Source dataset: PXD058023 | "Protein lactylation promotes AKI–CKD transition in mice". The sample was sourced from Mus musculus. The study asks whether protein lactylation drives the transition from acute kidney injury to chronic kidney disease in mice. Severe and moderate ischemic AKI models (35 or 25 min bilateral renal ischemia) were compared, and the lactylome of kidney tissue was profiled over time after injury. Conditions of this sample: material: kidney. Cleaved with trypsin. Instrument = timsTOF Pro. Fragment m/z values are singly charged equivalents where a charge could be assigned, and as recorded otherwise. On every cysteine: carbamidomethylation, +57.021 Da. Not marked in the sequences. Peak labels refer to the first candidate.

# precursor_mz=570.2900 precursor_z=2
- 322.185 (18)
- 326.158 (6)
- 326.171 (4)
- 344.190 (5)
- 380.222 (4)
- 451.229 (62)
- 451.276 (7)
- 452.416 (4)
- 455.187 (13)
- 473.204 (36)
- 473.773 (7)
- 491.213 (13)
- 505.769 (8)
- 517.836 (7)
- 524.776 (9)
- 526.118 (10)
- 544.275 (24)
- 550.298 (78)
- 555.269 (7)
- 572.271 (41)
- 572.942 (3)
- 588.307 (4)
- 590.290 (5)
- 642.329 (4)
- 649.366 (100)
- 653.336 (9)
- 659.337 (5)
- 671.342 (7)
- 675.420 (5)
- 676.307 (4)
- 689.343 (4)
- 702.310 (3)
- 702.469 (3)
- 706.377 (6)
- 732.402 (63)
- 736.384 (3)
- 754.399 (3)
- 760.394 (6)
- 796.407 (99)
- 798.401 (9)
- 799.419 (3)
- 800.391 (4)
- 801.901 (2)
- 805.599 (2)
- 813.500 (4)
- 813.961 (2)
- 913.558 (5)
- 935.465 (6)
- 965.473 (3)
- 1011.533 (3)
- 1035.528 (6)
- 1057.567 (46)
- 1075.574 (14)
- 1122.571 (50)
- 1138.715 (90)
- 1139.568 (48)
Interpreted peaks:
322.185  y2 +FR
451.229  y3 +E
550.298  y4 +V
649.366  y5 +V
796.407  y6 +M[+15.9949]
505.769  y7(2+) +K[+86.0368]
491.213  b3 +EK[+86.0368]M[+15.9949]
590.290  b4 +V
689.343  b5 +V
965.473  b7 +EF
732.402  y6-CH4SO
473.773  y7-CH4SO(2+)
326.171  b2-H2O
473.204  b3-H2O
572.271  b4-H2O
671.342  b5-H2O
754.399  b6-CH4SO
800.391  b6-H2O
1139.568  p
Suggested sequence: EK[+86.0368]M[+15.9949]VVEFR
P(correct): 90%
Next best: nothing close
Error: -3.3 ppm | Intensity explained: 61% | Backbone bonds with an ion: 7 of 7 | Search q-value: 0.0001 | Measured neutral mass: 1138.565 Da